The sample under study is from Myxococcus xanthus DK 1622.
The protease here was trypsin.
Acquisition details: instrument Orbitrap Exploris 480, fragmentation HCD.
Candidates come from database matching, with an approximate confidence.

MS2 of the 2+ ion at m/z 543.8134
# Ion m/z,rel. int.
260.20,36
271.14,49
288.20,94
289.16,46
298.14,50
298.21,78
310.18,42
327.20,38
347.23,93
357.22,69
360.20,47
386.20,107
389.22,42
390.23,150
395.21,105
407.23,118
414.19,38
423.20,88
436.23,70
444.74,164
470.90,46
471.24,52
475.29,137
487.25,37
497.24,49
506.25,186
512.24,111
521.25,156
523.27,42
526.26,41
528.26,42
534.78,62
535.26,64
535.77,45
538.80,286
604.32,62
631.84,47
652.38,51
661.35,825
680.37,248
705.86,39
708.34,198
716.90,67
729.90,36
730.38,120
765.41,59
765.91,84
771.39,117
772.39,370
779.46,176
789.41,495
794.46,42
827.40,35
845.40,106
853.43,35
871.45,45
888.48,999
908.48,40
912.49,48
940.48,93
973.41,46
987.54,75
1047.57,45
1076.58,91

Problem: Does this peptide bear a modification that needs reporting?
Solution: No.

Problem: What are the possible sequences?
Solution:
1. VVVQGEGASLK | 99%

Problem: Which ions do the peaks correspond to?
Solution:
260.20 y2
347.23 y3
475.29 y5
604.32 y6
661.35 y7
789.41 y8
395.21 y8++
888.48 y9
444.74 y9++
987.54 y10
298.21 b3
771.39 y8-H2O
772.39 y8-NH3
386.20 y8-H2O++
871.45 y9-NH3
436.23 y9-NH3++
327.20 VVQ internal

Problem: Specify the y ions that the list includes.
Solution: y2, y3, y5, y6, y7, y8, y9 and y10.

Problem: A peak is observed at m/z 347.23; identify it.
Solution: m/z 347.23 is labelled y3, which refers to the last 3 residues (SLK), charge 1+.

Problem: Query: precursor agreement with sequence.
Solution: By calculation the m/z is 543.8113, which means an error of +3.8 ppm.

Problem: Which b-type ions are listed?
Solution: b3.